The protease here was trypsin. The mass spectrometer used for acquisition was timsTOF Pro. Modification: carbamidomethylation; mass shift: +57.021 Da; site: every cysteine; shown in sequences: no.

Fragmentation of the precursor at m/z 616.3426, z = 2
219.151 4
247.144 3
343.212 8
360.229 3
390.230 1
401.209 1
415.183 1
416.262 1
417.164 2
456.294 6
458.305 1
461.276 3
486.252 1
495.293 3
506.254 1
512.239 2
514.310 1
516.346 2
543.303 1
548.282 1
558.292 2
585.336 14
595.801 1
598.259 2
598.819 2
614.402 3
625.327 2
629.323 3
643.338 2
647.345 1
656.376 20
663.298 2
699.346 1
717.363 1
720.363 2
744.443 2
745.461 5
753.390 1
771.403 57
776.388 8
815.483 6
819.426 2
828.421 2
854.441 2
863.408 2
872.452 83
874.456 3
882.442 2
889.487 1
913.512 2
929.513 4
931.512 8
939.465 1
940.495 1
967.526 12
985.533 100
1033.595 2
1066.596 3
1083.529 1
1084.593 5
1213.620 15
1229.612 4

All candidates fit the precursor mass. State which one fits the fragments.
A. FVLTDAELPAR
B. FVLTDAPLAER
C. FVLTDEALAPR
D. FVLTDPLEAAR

Option A, FVLTDAELPAR. Number of matched b and y ions: 13 for A, 10 for B, 11 for C and 8 for D.

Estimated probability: 99%
Peak assignments:
  219.151 a2
  247.144 b2
  343.212 y3
  360.229 b3
  417.164 int TDAE
  456.294 y4
  461.276 b4
  558.292 b5-H2O
  585.336 y5
  629.323 b6-H2O
  647.345 b6
  656.376 y6
  753.390 y7-H2O
  771.403 y7
  776.388 b7
  854.441 y8-H2O
  872.452 y8
  967.526 y9-H2O
  985.533 y9
  1066.596 y10-H2O
  1084.593 y10